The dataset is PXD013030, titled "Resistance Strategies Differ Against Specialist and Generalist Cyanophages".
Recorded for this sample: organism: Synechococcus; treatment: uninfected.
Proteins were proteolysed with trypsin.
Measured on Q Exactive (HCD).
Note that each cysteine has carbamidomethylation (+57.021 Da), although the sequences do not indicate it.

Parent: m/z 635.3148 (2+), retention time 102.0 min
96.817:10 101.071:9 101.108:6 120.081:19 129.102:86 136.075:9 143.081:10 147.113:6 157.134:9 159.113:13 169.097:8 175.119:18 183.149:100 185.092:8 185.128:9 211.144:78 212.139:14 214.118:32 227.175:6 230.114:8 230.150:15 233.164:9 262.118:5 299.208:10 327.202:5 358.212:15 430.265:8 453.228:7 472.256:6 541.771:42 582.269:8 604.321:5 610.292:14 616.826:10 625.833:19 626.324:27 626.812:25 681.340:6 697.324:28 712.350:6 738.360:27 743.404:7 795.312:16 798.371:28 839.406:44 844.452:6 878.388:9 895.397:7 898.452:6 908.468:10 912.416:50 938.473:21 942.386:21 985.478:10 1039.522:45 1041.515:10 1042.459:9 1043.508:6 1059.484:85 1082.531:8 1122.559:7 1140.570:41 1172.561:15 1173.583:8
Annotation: y1 +R 175.119, y5 610.292, y6 +S 697.324, y7 +T 798.371, y8 +N 912.416, y9 +F 1059.484, y10 +L 1172.561, b2 +PL 211.144, b3 +F 358.212, b4 +N 472.256, y8-NH3 895.397, y9-NH3 1042.459, a2 183.149, internal FN 262.118, immonium Q 101.071, immonium F 120.081, immonium Y 136.075
Peptide: PLFNTSGQSYR
Conf.: 0.99
Modifications: none | Error: +0.1 ppm | Bonds covered: 7 of 10 | Neutral mass: 1268.615 Da